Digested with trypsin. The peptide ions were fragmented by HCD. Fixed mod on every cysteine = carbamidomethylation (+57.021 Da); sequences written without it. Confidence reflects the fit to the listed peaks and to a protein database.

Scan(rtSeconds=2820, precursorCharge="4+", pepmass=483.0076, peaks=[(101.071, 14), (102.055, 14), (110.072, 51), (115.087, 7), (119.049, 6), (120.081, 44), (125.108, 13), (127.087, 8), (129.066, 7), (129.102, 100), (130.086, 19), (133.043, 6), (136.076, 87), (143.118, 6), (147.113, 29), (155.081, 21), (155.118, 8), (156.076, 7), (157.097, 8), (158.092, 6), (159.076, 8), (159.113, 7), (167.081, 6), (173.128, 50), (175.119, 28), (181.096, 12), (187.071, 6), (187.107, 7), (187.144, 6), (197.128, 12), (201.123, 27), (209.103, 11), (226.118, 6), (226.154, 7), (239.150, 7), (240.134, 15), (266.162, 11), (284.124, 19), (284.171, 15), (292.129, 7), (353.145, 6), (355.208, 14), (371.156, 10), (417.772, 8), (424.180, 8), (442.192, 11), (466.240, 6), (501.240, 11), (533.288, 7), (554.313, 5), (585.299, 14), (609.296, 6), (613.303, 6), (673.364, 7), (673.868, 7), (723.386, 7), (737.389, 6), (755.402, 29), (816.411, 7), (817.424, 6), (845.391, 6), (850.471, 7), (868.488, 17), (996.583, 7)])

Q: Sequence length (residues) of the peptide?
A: A total of 18 residues.

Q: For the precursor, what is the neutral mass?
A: With 1.00728 as the proton mass, (m/z − 1.00728) × 4 = 1928.001 Da.

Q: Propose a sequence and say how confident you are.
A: LSPGESAYQKLGLTEAHK
Estimated confidence: secure

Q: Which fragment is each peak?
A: 101.07 immonium Q; 102.06 immonium E; 110.07 immonium H; 127.09 internal-PG-CO; 129.10 y1-H2O; 130.09 y1-NH3; 136.08 immonium Y; 147.11 y1; 155.08 internal-PG; 159.08 internal-SA; 173.13 a2; 187.07 internal-GE; 201.12 b2; 209.10 internal-AH; 266.16 y2-H2O; 284.12 internal-PGE; 284.17 y2; 292.13 internal-YQ; 355.21 y3; 371.16 internal-SPGE; 442.19 internal-PGESA; 466.24 y4-H2O; 554.31 y10-NH3²⁺; 585.30 y5; 723.39 b14²⁺; 737.39 y7-H2O; 755.40 y7; 850.47 y8-H2O; 868.49 y8; 996.58 y9

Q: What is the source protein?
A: Phostensin (PPP1R18, Q6NYC8), residues 223 to 240.

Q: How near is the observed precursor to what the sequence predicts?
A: The theoretical m/z is 483.0074, which gives an error of +0.5 ppm.